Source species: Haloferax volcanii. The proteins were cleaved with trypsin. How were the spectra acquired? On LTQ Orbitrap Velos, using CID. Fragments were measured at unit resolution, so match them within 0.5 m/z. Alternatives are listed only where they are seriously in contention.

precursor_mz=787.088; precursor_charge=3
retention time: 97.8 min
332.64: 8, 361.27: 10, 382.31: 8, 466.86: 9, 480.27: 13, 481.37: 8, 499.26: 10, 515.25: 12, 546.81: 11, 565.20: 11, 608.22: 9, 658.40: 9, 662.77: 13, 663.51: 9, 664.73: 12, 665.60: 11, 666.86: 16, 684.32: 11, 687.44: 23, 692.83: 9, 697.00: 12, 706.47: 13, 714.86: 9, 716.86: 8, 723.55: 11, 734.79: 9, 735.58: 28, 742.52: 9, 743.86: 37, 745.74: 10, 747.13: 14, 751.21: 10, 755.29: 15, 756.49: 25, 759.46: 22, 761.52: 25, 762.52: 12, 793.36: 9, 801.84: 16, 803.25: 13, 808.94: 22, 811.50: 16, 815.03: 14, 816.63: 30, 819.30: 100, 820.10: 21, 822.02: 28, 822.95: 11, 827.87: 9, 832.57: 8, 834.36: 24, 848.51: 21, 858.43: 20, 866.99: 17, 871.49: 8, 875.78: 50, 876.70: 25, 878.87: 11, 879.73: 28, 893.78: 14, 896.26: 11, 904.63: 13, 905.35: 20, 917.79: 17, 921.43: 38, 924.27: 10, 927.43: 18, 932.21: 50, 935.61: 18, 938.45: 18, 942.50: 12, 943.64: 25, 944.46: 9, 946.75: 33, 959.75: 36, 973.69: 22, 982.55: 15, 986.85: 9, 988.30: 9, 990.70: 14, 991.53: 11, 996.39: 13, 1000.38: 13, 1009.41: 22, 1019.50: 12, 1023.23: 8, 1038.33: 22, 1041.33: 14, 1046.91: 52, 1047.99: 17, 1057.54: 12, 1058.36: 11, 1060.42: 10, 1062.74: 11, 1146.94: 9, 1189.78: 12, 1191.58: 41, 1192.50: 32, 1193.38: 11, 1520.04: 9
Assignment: GPINDILPNPIEIPSHHGPDVK, firm, 99%
Modifications: none
Calculated mass: 2358.2332 Da
Backbone bonds with an ion: 10 of 21
Protein's organism: Haloferax volcanii
Order not shown by the fragments: G1-I3, P8-I11, E12-P14, S15-H17, G18-P19, V21-K22
Fragment ions: 819.30 y15^2; 1046.91 y19^2; 932.21 y17^2; 875.78 y16^2; 858.43 y8-H2O; 1057.54 b20^2; 515.25 y5; 723.55 b7; 361.27 y3; 742.52 b14^2; 608.22 y11^2; 382.31 b4